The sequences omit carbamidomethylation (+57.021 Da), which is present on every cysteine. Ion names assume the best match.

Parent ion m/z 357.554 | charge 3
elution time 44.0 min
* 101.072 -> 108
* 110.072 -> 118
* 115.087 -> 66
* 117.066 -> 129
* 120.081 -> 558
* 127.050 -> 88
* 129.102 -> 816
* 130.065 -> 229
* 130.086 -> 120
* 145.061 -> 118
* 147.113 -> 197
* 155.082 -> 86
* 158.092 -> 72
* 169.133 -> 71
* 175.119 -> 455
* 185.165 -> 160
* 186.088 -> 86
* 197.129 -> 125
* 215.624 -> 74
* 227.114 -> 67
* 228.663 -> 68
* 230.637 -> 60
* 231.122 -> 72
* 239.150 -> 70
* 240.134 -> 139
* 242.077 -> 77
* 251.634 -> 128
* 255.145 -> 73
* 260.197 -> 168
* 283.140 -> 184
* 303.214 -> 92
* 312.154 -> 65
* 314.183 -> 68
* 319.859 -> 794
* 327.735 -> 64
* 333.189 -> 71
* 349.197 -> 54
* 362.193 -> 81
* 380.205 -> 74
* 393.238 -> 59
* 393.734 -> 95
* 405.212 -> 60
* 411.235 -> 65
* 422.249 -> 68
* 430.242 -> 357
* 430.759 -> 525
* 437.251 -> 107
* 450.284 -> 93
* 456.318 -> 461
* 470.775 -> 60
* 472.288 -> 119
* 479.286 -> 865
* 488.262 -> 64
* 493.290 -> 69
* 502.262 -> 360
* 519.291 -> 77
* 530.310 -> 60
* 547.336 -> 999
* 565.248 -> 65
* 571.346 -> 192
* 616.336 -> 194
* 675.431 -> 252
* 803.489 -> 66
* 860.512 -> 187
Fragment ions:
y1 +R	175.119
y2 +K	303.214
y3 +F	450.284
y4 +P	547.336
y5 +K	675.431
y6 +Q	803.489
y7 +G	860.512
y7²⁺	430.759
y8²⁺ +P	479.286
y8³⁺	319.859
y1-NH3	158.092
y4-NH3	530.310
y6-NH3²⁺	393.734
y7-NH3²⁺	422.249
y8-NH3²⁺	470.775
int. PGQ	283.140
int. GQK	314.183
int. PGQK	411.235
Imm-Q	101.072
Imm-F	120.081
Hits: {"LPGQKPFKR": 0.99}
Monoisotopic mass: 1069.6396 Da
Explained intensity: 49%
From protein: Pyridoxal-dependent decarboxylase domain-containing protein 1 (PDXDC1, Q6P996)
Organism: Homo sapiens

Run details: Organism(s): Homo sapiens. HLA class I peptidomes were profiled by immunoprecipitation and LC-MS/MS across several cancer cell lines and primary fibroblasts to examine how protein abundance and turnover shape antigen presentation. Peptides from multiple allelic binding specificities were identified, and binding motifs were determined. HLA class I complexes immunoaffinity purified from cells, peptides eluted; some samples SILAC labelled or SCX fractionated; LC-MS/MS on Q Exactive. Sample details: strain: HCC1937; material: cells; extract: HLA class I bound peptides (immunoprecipitation); method: Q Exactive. Precursor fragmentation: HCD.